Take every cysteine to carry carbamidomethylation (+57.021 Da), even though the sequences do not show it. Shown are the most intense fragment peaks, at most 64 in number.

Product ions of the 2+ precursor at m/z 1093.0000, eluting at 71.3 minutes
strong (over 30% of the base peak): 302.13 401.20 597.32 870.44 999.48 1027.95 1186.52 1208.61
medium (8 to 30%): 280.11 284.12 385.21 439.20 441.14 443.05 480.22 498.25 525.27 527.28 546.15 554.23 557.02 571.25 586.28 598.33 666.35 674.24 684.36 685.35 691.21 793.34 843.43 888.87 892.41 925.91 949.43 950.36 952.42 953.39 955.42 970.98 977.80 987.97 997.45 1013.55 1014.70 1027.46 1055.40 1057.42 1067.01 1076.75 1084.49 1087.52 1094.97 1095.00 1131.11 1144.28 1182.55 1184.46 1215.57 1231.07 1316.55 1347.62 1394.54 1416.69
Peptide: ATEVPVSWESFNNGDCFIL (prob. 0.99)
Monoisotopic mass: 2183.9834 Da; Bond coverage: 9 of 18; Neutral mass: 2183.985 Da; Peptide ends: one end was not made by the enzyme
Matched peaks:
284.12	b3-H2O
302.13	b3
401.20	b4
498.25	b5
597.32	b6
666.35	b7-H2O
684.36	b7
870.44	b8
952.42	y8
999.48	b9
1084.49	p-NH3^2
1186.52	y10
1215.57	b11-H2O
1347.62	b12

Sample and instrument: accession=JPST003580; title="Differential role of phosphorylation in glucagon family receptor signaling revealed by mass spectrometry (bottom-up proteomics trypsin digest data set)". Organism of origin: Homo sapiens. The sample: strain: FreeStyle 293-F; material: cells; treatment: vehicle (DMSO); time: 10 min. The protease here was trypsin.